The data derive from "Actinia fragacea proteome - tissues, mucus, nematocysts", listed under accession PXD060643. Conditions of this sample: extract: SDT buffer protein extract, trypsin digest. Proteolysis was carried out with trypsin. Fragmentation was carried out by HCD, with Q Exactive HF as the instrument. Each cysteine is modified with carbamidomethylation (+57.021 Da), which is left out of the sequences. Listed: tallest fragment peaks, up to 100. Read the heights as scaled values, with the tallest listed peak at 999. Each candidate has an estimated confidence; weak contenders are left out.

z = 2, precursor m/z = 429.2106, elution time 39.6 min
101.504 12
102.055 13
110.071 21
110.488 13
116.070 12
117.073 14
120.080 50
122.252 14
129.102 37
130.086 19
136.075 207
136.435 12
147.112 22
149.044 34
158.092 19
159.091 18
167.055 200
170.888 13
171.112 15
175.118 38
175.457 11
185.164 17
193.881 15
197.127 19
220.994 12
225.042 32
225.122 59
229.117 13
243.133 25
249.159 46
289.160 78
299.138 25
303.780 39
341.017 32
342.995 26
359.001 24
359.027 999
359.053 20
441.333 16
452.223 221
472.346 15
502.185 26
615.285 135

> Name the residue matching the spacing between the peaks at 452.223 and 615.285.
The difference is 163.062, which corresponds to tyrosine (Y), residue mass 163.063.

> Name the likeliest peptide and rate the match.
{"[+42.0106]-SLYYGGR": 0.95}

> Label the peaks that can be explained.
452.223 (y4), 136.075 (Y immonium), 615.285 (y5), 289.160 (y3), 225.122 (b2-H2O), 175.118 (y1), 243.133 (b2), 158.092 (y1-NH3), 102.055 (a1)

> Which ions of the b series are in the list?
b2.

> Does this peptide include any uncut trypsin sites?
Zero.

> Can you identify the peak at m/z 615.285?
Peak m/z 615.285 -> y5: the last 5 residues (YYGGR), charge 1+.

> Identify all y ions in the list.
y1, y3, y4 and y5.